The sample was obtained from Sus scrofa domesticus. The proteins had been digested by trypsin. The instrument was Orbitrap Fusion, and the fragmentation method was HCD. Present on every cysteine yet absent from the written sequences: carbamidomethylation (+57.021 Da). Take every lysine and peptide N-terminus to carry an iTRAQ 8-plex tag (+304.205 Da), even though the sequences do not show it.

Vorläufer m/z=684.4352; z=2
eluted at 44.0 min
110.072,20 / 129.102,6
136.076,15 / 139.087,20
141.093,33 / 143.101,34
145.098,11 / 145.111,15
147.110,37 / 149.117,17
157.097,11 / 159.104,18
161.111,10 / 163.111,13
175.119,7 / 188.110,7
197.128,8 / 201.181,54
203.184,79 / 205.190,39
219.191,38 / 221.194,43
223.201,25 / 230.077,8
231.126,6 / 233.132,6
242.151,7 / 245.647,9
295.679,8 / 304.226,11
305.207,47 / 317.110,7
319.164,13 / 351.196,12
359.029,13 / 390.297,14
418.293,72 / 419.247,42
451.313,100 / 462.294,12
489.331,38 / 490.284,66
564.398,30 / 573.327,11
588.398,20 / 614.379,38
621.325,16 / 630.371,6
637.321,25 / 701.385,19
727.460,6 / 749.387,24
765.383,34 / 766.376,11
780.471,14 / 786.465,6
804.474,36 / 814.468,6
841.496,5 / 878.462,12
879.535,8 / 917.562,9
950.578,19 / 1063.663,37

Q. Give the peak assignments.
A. 390.297 (a1); 418.293 (b1); 451.313 (y1); 489.331 (b2); 564.398 (y2); 588.398 (b3); 780.471 (y4); 786.465 (b5-18); 804.474 (b5); 879.535 (y5); 917.562 (b6); 950.578 (y6)

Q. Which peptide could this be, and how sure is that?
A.
1. LAVTDIK (strong)

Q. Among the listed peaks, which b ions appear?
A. b1, b2, b3, b5 and b6.

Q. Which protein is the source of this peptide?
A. Titin (A0A480SN35), residues 10279 to 10285; number of other genes with the same peptide: 19.

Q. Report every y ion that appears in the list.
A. y1, y2, y4, y5 and y6.

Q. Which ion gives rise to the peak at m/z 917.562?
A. m/z 917.562 = b6; the first 6 residues (LAVTDI), charge 1+.